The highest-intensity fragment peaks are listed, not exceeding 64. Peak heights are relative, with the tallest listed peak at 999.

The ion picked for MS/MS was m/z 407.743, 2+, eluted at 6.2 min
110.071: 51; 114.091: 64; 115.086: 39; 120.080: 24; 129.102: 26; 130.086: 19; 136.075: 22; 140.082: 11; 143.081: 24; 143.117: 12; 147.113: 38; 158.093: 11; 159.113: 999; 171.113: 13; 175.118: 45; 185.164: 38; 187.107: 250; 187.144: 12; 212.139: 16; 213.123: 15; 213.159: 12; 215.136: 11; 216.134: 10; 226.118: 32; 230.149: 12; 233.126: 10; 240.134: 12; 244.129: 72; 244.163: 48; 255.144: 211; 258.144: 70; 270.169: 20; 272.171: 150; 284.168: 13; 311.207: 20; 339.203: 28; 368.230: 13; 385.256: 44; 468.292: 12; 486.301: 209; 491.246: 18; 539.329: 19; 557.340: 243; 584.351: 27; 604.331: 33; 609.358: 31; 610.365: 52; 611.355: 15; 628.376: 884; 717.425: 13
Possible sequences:
1. SVAATIPR, probability 99%
Theoretical neutral mass: 813.4709 Da; Share of listed intensity explained: 85%; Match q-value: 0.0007; Residues whose order the peaks leave open: S1-V2
Marked peaks:
* 115.09 = int(AA-CO)
* 143.08 = int(AA)
* 143.12 = int(VA-CO)
* 158.09 = y1-NH3
* 159.11 = a2
* 171.11 = int(VA)
* 175.12 = y1
* 187.11 = b2
* 226.12 = int(AAT-H2O)
* 230.15 = a3
* 240.13 = b3-H2O
* 244.13 = int(AAT)
* 255.14 = y2-NH3
* 258.14 = b3
* 270.17 = y5-H2O++
* 272.17 = y2
* 368.23 = y3-NH3
* 385.26 = y3
* 468.29 = y4-H2O
* 486.30 = y4
* 539.33 = y5-H2O
* 557.34 = y5
* 610.37 = y6-H2O
* 611.36 = y6-NH3
* 628.38 = y6

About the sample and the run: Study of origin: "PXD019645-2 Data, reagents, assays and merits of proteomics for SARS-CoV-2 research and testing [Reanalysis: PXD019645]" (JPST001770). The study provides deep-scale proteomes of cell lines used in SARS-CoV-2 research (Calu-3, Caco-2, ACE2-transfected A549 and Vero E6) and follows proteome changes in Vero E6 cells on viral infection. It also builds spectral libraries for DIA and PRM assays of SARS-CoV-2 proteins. Protease: trypsin. Instrument = Orbitrap Fusion Lumos.